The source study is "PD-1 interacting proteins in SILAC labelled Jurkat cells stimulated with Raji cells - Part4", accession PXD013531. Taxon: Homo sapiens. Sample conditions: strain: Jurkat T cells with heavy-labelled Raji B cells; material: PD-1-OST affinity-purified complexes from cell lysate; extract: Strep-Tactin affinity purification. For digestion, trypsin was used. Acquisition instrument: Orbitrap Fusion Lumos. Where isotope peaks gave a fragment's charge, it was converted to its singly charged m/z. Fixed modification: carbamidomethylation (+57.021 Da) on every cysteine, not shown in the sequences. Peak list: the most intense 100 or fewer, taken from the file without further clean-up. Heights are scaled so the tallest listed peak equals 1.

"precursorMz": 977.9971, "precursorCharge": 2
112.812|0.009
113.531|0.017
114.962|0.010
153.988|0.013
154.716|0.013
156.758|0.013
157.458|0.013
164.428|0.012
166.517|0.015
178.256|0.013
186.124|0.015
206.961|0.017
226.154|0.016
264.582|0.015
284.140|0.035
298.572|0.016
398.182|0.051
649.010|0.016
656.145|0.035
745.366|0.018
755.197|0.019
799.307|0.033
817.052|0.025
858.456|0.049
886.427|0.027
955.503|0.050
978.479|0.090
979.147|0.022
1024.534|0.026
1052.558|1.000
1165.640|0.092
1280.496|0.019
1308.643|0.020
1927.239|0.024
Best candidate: SAPWNSFLPPPPPMPGPR[+10.0083], 60%; else none of these, 40%
Observed mass: 1953.980 Da
Peak labels:
1052.558,y10
1165.640,y11
398.182,int(PWN)
955.503,y9
858.456,y8
284.140,int(PW)
886.427,b8-NH3
745.366,int(PWNSFL)